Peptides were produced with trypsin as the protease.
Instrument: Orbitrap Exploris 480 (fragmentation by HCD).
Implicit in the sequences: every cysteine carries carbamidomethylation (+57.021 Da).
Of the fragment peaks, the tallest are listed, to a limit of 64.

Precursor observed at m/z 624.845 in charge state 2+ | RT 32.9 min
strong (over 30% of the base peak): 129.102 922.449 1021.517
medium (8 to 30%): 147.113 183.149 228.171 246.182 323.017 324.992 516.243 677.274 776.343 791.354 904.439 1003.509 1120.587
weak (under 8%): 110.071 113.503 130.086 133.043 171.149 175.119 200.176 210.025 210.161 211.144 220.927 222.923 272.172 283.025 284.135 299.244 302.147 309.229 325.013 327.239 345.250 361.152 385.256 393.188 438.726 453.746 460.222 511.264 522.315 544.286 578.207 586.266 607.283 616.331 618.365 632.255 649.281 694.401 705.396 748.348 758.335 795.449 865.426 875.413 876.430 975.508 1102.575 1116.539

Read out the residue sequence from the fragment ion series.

A neutral mass of 1247.675 Da follows from the precursor at m/z 624.845 with charge 2+.

From the C-terminus, the y series, with water plus one proton (19.018) as its origin:
y1 147.113: +128.095 = K
y2 246.182: +99.069 = V
y3 345.250: +99.068 = V
y5 618.365: +273.115 = a gap that may be C(+57.02) + L/I, or S + W (this step gives no order)
y6 705.396: +87.031 = S
y7 865.426: +160.030 = C(+57.02)
y8 922.449: +57.023 = G
y9 1021.517: +99.068 = V
y10 1120.587: +99.070 = V
Final y -> MH+: 128.10 = K

b ions, from the N-terminus, starting at a proton (1.007):
b2 228.171: +227.164 = a gap that may be K + V (this step gives no order)
b3 327.239: +99.068 = V
b5 544.286: +217.047 = a gap that may be C(+57.02) + G (this step gives no order)
b7 791.354: +247.068 = a gap that may be C(+57.02) + S (this step gives no order)
b8 904.439: +113.085 = L/I
b9 1003.509: +99.070 = V
b10 1102.575: +99.066 = V
Taking water and the last b ion from MH+ leaves 128.10 = K

b 791.354 plus y 618.365 differs from the neutral mass plus two protons by 160.03 = C(+57.02)

Match: KVVGCSCLVVK, calculated mass 1247.673 Da. These steps cannot tell L from I.

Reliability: 0.99
Annotation:
129.102 y1-H2O+
130.086 y1-NH3+
133.043 immonium C(cam)
147.113 y1+
200.176 a2+
210.161 b2-H2O+
211.144 b2-NH3+
228.171 b2+
246.182 y2+
299.244 a3+
309.229 b3-H2O+
327.239 b3+
345.250 y3+
361.152 internal-SCL
460.222 internal-SCLV
511.264 y9++
544.286 b5+
616.331 precursor-NH3++
618.365 y5+
705.396 y6+
791.354 b7+
865.426 y7+
904.439 b8+
922.449 y8+
975.508 a9+
1003.509 b9+
1021.517 y9+
1102.575 b10+
1120.587 y10+